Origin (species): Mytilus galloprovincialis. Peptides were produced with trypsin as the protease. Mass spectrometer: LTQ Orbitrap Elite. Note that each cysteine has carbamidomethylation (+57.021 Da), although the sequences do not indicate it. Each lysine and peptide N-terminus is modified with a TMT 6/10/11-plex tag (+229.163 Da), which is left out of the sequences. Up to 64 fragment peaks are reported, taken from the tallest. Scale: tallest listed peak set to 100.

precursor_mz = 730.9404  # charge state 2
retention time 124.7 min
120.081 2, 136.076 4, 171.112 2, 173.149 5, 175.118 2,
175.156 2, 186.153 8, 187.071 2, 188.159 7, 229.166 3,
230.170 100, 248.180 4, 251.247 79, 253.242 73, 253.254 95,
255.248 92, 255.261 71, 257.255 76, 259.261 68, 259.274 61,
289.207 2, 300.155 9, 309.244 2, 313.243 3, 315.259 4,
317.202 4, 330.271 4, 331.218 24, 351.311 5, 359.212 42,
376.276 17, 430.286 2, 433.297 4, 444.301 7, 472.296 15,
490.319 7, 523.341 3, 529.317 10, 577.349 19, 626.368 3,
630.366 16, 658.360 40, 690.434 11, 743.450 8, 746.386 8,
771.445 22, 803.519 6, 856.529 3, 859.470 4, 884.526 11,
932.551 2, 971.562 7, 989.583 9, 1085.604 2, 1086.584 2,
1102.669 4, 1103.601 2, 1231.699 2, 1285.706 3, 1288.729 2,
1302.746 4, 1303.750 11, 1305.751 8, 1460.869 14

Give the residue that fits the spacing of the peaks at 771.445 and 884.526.
The two peaks differ by 113.081; this matches leucine or isoleucine (L/I), residue mass 113.084.

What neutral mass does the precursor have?
1459.866 Da, which is the difference m/z − 1.00728 multiplied by 2.

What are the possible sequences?
EIGELLSNK
Confidence in the match: very high
Also possible: none found

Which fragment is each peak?
- y1+, 376.276
- y2+, 490.319
- y3+, 577.349
- y4+, 690.434
- y5+, 803.519
- y7+, 989.583
- y8+, 1102.669
- b1+, 359.212
- b2+, 472.296
- b3+, 529.317
- b4+, 658.360
- b5+, 771.445
- b6+, 884.526
- b7+, 971.562
- b8+, 1085.604
- a1+, 331.218
- a2+, 444.301
- a4+, 630.366
- a5+, 743.450
- a6+, 856.529
- parent+, 1460.869
- int(IGE), 300.155
- tag ion, 230.170

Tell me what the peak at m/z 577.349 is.
m/z 577.349 is identified as y3+, representing the last 3 residues (SNK), charge 1+.

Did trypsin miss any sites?
Zero missed sites.